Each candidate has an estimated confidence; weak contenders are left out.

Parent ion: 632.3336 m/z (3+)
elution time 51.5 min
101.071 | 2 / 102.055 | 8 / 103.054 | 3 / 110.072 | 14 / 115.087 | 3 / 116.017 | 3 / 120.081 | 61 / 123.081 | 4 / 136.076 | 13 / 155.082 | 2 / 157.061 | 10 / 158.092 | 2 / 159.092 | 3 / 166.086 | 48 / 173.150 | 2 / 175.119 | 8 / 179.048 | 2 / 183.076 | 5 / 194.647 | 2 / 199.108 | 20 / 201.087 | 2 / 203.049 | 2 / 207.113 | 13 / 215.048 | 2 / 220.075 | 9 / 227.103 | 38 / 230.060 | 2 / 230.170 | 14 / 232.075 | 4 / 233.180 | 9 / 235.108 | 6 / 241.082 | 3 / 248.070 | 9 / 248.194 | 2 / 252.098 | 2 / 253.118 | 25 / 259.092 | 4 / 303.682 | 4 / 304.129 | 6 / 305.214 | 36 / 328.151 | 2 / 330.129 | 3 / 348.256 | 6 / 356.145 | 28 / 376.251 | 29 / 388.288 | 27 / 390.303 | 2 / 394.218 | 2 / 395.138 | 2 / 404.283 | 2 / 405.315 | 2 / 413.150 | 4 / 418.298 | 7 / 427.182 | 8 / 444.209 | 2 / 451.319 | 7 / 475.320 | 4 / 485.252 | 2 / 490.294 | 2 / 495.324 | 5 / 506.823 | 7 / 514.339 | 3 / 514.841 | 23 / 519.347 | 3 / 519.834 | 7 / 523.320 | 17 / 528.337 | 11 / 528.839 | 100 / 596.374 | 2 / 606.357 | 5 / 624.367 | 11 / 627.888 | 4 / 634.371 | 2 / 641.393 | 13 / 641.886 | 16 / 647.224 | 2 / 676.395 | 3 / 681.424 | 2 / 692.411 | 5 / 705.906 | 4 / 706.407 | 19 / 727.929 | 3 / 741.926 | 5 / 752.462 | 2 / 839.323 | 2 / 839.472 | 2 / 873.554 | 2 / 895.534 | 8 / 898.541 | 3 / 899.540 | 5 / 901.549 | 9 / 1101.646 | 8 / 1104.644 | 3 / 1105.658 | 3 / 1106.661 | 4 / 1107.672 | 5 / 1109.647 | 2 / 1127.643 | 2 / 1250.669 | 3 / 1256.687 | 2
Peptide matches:
* [TMTpro]-AFTK[TMTpro]PEEAC[Carbamidomethyl]SF, probability 99%
Chemical formula: C73[13C]14H133N15[15N]4O25S; Monoisotopic mass: 1893.9792 Da; Error: -0.1 ppm; Intensity explained: 62%; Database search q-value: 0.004; Protein: Trifunctional purine biosynthetic protein adenosine-3 (GART, P22102); Taxon: Homo sapiens
Labelled peaks: 102.06 Imm-E, 120.08 Imm-F, 166.09 y1, 183.08 int EA-H2O, 199.11 int PE-CO, 201.09 int EA, 220.08 int C[Carbamidomethyl]S-CO, 227.10 int PE, 230.06 int C[Carbamidomethyl]S-H2O, 232.08 int AC[Carbamidomethyl], 235.11 y2-H2O, 241.08 int EE-H2O, 248.07 int C[Carbamidomethyl]S, 253.12 y2, 259.09 int EE, 305.21 whole tag, 330.13 int EEA, 348.26 a1, 356.15 int PEE, 376.25 b1, 395.14 y3-H2O, 413.15 y3, 427.18 int PEEA, 495.32 a2, 519.83 b4-H2O^2+, 523.32 b2, 528.84 b4^2+, 596.37 a3, 606.36 b3-H2O, 624.37 b3, 641.89 b6^2+, 681.42 int FTK[TMTpro], 706.41 b7^2+, 741.93 b8^2+, 839.32 y7

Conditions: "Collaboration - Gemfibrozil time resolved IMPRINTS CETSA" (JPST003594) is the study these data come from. The analysed material came from Homo sapiens. Experimental condition: strain: PC3; fraction: 12. For digestion, trypsin was used. The mass spectrometer used was Q Exactive, with HCD as the fragmentation method.